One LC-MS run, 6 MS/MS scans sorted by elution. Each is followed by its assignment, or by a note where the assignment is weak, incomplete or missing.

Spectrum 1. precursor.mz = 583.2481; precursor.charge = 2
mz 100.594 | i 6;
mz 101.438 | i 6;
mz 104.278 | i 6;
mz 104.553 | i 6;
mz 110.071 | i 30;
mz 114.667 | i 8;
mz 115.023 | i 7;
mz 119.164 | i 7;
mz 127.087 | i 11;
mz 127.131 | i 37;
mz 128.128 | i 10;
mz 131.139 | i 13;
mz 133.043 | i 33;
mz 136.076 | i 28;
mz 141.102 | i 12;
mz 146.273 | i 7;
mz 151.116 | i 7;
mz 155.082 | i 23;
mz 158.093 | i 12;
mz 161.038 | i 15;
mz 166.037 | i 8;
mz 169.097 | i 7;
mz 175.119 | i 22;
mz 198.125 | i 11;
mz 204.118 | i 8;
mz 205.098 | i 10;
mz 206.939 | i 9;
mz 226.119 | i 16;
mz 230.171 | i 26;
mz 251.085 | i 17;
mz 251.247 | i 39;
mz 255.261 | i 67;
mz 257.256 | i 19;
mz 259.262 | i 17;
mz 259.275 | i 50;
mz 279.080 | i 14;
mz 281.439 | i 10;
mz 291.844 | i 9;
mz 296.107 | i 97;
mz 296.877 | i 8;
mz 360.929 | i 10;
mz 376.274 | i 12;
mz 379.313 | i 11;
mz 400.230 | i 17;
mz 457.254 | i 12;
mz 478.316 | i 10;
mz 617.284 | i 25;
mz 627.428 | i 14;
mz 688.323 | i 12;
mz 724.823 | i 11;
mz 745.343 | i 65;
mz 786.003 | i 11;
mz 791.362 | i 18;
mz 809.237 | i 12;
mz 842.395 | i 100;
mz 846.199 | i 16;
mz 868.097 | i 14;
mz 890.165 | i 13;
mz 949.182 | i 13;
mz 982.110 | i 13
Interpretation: C(cam)YPGAC(cam)GPAGR (0.99)
Modifications: carbamidomethylation on C1 and carbamidomethylation on C6; Molecular formula: C47H72N16O15S2; Error: +1.0 ppm; Explained intensity: 38%; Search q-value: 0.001; Species: Mytilus galloprovincialis; Order not shown by the fragments: C1-Y2, P8-G10
Labelled peaks:
mz 100.594 | i 6 | id n/a;
mz 101.438 | i 6 | id n/a;
mz 104.278 | i 6 | id n/a;
mz 104.553 | i 6 | id n/a;
mz 110.071 | i 30 | id n/a;
mz 114.667 | i 8 | id n/a;
mz 115.023 | i 7 | id n/a;
mz 119.164 | i 7 | id n/a;
mz 127.087 | i 11 | id n/a;
mz 127.131 | i 37 | id n/a;
mz 128.128 | i 10 | id n/a;
mz 131.139 | i 13 | id n/a;
mz 133.043 | i 33 | id a1;
mz 136.076 | i 28 | id Imm-Y;
mz 141.102 | i 12 | id n/a;
mz 146.273 | i 7 | id n/a;
mz 151.116 | i 7 | id n/a;
mz 155.082 | i 23 | id n/a;
mz 158.093 | i 12 | id y1-NH3;
mz 161.038 | i 15 | id n/a;
mz 166.037 | i 8 | id n/a;
mz 169.097 | i 7 | id n/a;
mz 175.119 | i 22 | id y1;
mz 198.125 | i 11 | id n/a;
mz 204.118 | i 8 | id n/a;
mz 205.098 | i 10 | id n/a;
mz 206.939 | i 9 | id n/a;
mz 226.119 | i 16 | id internal-PGA;
mz 230.171 | i 26 | id n/a;
mz 251.085 | i 17 | id n/a;
mz 251.247 | i 39 | id n/a;
mz 255.261 | i 67 | id n/a;
mz 257.256 | i 19 | id n/a;
mz 259.262 | i 17 | id n/a;
mz 259.275 | i 50 | id n/a;
mz 279.080 | i 14 | id n/a;
mz 281.439 | i 10 | id n/a;
mz 291.844 | i 9 | id n/a;
mz 296.107 | i 97 | id a2;
mz 296.877 | i 8 | id n/a;
mz 360.929 | i 10 | id n/a;
mz 376.274 | i 12 | id n/a;
mz 379.313 | i 11 | id n/a;
mz 400.230 | i 17 | id y4;
mz 457.254 | i 12 | id y5;
mz 478.316 | i 10 | id n/a;
mz 617.284 | i 25 | id y6;
mz 627.428 | i 14 | id n/a;
mz 688.323 | i 12 | id y7;
mz 724.823 | i 11 | id n/a;
mz 745.343 | i 65 | id y8;
mz 786.003 | i 11 | id n/a;
mz 791.362 | i 18 | id n/a;
mz 809.237 | i 12 | id n/a;
mz 842.395 | i 100 | id y9;
mz 846.199 | i 16 | id n/a;
mz 868.097 | i 14 | id n/a;
mz 890.165 | i 13 | id n/a;
mz 949.182 | i 13 | id n/a;
mz 982.110 | i 13 | id n/a

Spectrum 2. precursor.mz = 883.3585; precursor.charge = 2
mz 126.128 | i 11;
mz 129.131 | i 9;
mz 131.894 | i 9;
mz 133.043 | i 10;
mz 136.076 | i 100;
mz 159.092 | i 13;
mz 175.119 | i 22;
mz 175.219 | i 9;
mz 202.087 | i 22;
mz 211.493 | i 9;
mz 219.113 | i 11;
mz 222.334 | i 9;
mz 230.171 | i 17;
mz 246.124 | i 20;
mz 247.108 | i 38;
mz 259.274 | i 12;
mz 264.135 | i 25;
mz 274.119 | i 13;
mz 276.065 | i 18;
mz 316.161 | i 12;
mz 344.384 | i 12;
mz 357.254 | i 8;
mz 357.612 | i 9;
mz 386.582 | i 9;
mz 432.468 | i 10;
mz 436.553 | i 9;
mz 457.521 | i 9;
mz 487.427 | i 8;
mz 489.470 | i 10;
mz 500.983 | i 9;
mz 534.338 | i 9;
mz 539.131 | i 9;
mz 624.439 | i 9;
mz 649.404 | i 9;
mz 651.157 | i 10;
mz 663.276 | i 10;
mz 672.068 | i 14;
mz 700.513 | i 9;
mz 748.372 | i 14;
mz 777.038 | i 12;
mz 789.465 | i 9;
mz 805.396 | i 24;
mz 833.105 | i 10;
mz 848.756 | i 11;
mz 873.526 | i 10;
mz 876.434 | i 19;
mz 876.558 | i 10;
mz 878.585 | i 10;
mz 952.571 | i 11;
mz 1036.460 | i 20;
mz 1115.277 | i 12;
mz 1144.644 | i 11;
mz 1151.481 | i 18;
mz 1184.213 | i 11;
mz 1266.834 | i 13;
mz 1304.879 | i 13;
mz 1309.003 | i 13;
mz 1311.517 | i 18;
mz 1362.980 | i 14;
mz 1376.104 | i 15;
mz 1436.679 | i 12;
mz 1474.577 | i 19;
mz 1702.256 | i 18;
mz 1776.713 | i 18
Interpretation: QYYC(cam)DC(cam)AGTGWAGTR (0.99)
Modifications: carbamidomethylation on C4 and carbamidomethylation on C6; Molecular formula: C74H104N22O25S2; Error: +2.3 ppm; Explained intensity: 35%; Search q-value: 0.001; Species: Mytilus galloprovincialis; Order not shown by the fragments: Q1-Y2, T9-T14
Labelled peaks:
mz 126.128 | i 11 | id n/a;
mz 129.131 | i 9 | id n/a;
mz 131.894 | i 9 | id n/a;
mz 133.043 | i 10 | id Imm-C(cam);
mz 136.076 | i 100 | id Imm-Y;
mz 159.092 | i 13 | id Imm-W;
mz 175.119 | i 22 | id y1;
mz 175.219 | i 9 | id n/a;
mz 202.087 | i 22 | id n/a;
mz 211.493 | i 9 | id n/a;
mz 219.113 | i 11 | id n/a;
mz 222.334 | i 9 | id n/a;
mz 230.171 | i 17 | id n/a;
mz 246.124 | i 20 | id n/a;
mz 247.108 | i 38 | id n/a;
mz 259.274 | i 12 | id n/a;
mz 264.135 | i 25 | id a2;
mz 274.119 | i 13 | id b2-H2O;
mz 276.065 | i 18 | id n/a;
mz 316.161 | i 12 | id y3-NH3;
mz 344.384 | i 12 | id n/a;
mz 357.254 | i 8 | id n/a;
mz 357.612 | i 9 | id n/a;
mz 386.582 | i 9 | id n/a;
mz 432.468 | i 10 | id n/a;
mz 436.553 | i 9 | id n/a;
mz 457.521 | i 9 | id n/a;
mz 487.427 | i 8 | id n/a;
mz 489.470 | i 10 | id n/a;
mz 500.983 | i 9 | id n/a;
mz 534.338 | i 9 | id n/a;
mz 539.131 | i 9 | id n/a;
mz 624.439 | i 9 | id n/a;
mz 649.404 | i 9 | id n/a;
mz 651.157 | i 10 | id n/a;
mz 663.276 | i 10 | id n/a;
mz 672.068 | i 14 | id n/a;
mz 700.513 | i 9 | id n/a;
mz 748.372 | i 14 | id y7;
mz 777.038 | i 12 | id n/a;
mz 789.465 | i 9 | id n/a;
mz 805.396 | i 24 | id y8;
mz 833.105 | i 10 | id n/a;
mz 848.756 | i 11 | id n/a;
mz 873.526 | i 10 | id n/a;
mz 876.434 | i 19 | id y9;
mz 876.558 | i 10 | id n/a;
mz 878.585 | i 10 | id n/a;
mz 952.571 | i 11 | id n/a;
mz 1036.460 | i 20 | id y10;
mz 1115.277 | i 12 | id n/a;
mz 1144.644 | i 11 | id n/a;
mz 1151.481 | i 18 | id y11;
mz 1184.213 | i 11 | id n/a;
mz 1266.834 | i 13 | id n/a;
mz 1304.879 | i 13 | id n/a;
mz 1309.003 | i 13 | id n/a;
mz 1311.517 | i 18 | id y12;
mz 1362.980 | i 14 | id n/a;
mz 1376.104 | i 15 | id n/a;
mz 1436.679 | i 12 | id n/a;
mz 1474.577 | i 19 | id y13;
mz 1702.256 | i 18 | id n/a;
mz 1776.713 | i 18 | id n/a

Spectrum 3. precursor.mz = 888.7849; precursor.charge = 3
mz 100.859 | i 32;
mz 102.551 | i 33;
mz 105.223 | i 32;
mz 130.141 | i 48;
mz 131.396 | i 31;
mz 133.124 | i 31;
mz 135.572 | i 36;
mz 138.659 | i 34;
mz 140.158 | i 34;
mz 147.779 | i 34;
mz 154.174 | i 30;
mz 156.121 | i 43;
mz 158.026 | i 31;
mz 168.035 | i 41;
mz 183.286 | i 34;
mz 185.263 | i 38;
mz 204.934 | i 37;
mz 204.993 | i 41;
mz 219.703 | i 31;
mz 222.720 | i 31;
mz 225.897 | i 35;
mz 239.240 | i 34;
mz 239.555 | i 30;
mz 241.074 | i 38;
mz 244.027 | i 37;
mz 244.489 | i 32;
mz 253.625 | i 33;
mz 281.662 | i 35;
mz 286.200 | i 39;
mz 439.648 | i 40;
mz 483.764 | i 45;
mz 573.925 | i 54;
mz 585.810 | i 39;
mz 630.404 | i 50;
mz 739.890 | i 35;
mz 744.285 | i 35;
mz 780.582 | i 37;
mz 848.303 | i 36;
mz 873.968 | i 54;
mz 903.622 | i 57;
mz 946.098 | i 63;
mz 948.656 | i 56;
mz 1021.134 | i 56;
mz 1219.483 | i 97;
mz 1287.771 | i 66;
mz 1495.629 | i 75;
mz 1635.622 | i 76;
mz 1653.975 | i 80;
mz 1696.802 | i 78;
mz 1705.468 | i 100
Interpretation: unassigned

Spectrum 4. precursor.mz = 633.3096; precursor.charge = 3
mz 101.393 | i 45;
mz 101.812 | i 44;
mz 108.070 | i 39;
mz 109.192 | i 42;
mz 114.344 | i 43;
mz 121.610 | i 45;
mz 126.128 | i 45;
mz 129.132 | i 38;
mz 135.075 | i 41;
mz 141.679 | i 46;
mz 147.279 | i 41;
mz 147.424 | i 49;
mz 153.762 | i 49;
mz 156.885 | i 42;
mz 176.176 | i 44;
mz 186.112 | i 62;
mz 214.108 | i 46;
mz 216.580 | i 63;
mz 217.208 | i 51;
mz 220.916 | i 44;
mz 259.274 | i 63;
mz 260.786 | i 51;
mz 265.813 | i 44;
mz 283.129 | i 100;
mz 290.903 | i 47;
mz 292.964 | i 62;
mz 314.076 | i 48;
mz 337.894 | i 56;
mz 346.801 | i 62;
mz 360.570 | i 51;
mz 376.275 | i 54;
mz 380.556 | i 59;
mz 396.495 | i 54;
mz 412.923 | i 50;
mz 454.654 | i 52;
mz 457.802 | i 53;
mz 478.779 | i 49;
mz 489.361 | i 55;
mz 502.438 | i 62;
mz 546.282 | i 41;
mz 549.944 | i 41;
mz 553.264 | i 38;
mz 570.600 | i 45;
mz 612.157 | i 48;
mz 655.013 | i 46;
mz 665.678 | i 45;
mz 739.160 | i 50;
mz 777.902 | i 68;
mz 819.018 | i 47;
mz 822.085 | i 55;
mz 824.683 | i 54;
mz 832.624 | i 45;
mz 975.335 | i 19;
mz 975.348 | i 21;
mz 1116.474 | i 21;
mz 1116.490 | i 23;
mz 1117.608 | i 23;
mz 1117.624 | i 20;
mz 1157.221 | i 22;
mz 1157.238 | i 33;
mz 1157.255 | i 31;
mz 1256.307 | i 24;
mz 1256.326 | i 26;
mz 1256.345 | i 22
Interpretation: unidentified

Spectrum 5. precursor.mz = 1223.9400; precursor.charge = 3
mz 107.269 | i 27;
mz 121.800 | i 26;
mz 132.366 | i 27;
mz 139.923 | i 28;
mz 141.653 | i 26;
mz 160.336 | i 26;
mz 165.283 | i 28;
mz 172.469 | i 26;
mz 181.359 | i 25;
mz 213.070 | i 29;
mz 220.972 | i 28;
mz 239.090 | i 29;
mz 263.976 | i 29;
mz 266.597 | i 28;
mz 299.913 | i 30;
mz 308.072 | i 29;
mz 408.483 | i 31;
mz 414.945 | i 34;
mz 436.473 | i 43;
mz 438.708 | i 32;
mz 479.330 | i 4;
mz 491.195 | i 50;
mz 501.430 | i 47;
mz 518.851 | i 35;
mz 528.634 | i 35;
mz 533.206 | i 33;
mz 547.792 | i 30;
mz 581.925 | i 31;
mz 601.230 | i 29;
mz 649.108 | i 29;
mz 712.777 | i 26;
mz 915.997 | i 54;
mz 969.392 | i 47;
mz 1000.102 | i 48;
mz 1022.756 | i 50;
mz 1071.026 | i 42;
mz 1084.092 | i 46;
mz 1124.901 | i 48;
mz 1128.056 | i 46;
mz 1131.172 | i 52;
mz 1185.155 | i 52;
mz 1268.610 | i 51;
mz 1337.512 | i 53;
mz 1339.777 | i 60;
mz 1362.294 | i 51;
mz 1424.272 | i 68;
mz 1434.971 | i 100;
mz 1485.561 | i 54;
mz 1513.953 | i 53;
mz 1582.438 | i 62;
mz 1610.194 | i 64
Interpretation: unassigned

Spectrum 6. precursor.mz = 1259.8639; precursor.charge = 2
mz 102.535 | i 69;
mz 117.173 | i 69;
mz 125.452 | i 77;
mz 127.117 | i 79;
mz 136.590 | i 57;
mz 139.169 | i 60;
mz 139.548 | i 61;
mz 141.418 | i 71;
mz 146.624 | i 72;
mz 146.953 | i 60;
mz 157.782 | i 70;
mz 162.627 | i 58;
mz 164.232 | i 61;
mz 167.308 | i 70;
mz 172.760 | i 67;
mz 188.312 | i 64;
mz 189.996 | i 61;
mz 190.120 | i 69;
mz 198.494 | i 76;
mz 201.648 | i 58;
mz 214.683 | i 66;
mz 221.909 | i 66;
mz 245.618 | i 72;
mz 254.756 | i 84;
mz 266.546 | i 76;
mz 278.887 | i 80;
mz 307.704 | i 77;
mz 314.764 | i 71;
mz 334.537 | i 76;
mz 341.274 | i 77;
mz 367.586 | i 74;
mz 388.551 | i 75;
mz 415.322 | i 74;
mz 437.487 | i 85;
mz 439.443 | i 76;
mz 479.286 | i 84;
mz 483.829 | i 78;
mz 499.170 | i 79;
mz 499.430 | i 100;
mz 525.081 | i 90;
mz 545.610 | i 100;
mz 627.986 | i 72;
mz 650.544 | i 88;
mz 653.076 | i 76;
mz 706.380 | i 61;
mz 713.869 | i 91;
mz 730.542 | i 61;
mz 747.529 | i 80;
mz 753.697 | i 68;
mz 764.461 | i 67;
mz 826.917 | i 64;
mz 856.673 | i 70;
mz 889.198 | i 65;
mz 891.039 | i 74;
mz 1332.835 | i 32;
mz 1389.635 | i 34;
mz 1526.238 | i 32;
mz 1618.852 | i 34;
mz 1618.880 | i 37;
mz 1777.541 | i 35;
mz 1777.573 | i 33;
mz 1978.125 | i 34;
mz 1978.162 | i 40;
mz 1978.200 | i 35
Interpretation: no reliable match

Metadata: The sample was taken from Mytilus galloprovincialis. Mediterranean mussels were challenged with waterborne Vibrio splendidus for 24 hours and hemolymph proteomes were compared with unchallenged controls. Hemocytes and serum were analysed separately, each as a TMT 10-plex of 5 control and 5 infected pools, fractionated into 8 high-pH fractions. Recorded for this sample: run type: fraction series; material: hemocytes; tmt mix: 5 control and 5 Vibrio splendidus infected pools; fraction: high pH fraction 2. Protein cleavage by trypsin. Spectra from LTQ Orbitrap Elite.